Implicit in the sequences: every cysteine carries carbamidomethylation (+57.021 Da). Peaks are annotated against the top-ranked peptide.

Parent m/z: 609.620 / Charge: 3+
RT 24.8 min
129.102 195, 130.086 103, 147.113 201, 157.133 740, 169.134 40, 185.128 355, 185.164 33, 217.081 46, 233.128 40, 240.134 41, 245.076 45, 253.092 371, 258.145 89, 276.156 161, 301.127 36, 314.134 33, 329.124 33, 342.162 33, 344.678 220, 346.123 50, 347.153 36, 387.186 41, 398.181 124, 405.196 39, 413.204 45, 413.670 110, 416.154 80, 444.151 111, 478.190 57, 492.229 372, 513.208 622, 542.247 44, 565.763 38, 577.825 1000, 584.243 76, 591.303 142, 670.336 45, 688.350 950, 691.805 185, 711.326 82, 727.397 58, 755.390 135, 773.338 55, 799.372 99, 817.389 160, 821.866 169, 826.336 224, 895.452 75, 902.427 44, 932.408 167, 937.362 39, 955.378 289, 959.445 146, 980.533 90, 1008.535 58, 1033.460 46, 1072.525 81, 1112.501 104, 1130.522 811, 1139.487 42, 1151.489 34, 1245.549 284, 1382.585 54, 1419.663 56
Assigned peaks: {"147.113": "y1 +K", "276.156": "y2 +E", "405.196": "y3 +E", "492.229": "y4 +S", "591.303": "y5 +V", "688.350": "y6 +P", "344.678": "y6^2", "817.389": "y7 +E", "932.408": "y8 +D", "1033.460": "y9 +T", "1130.522": "y10 +P", "565.763": "y10^2", "1245.549": "y11 +D", "1382.585": "y12 +H", "691.805": "y12^2", "773.338": "y13^2 +Y", "821.866": "y14^2 +P", "185.128": "b2 +LA", "1139.487": "b10", "129.102": "y1-H2O", "130.086": "y1-NH3", "258.145": "y2-H2O", "387.186": "y3-H2O", "670.336": "y6-H2O", "799.372": "y7-H2O", "1112.501": "y10-H2O", "157.133": "a2", "217.081": "internal TD", "245.076": "internal DE", "253.092": "internal HD", "301.127": "internal YH", "314.134": "internal DPT", "346.123": "internal TDE", "398.181": "internal PYH", "413.204": "internal EPVS", "416.154": "internal YHD", "513.208": "internal PYHD", "542.247": "internal PVSEE"}
Possible sequences:
1. LAPYHDPTDEPVSEEK	0.99
Mods: none
Molecular formula: C80H119N19O30
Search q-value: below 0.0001
Protein: Mitogen-activated protein kinase (SMACR_09127, A0A8S8ZEY7)
Residues: 299-314
Protein's organism: Sordaria macrospora
Residues whose order the peaks leave open: L1-A2

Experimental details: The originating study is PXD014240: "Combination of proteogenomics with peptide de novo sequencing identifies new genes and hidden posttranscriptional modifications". The sample analysed here came from Sordaria macrospora. Conditions of this sample: strain: R19027 (wild type); genotype: wild type; genome: PRJNA391581; material: mycelium; time: 7 days; medium: BMM liquid medium; method: trypsin digestion, pH 8. enzyme=trypsin.